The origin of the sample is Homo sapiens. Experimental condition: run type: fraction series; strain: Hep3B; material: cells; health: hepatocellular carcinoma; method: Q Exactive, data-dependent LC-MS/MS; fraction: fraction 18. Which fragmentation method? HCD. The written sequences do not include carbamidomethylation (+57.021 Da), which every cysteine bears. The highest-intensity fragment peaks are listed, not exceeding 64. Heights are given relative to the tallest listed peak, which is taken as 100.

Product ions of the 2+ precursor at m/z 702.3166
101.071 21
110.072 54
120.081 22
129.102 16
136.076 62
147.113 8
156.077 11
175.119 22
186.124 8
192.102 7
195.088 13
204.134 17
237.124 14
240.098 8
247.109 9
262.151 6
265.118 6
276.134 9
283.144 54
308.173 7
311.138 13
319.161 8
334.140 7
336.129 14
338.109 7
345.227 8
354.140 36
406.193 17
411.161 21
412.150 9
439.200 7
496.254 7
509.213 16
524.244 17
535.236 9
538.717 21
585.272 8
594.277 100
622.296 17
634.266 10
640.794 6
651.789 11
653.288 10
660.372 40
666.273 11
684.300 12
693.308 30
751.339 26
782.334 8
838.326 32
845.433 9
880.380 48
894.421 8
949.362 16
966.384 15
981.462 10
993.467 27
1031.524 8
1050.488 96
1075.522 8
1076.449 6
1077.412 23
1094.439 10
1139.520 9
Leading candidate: TDHGLEEISSCR
Confidence: almost certain
Mods: only the fixed ones
Monoisotopic mass: 1402.6147 Da
Mass error: +2.8 ppm
Protein's organism: Homo sapiens
Order not shown by the fragments: S9-C11
Ions assigned: y1 = 175.119 | y4 = 509.213 | y5 = 622.296 | y6 = 751.339 | y7 = 880.380 | y8 = 993.467 | y9 = 1050.488 | y10++ = 594.277 | y11++ = 651.789 | b3 = 354.140 | b4 = 411.161 | b5 = 524.244 | b6 = 653.288 | b7 = 782.334 | y10-H2O++ = 585.272 | b3-H2O = 336.129 | a5 = 496.254 | prec-H2O++ = 693.308 | int HG = 195.088 | int HGL = 308.173 | imm H = 110.072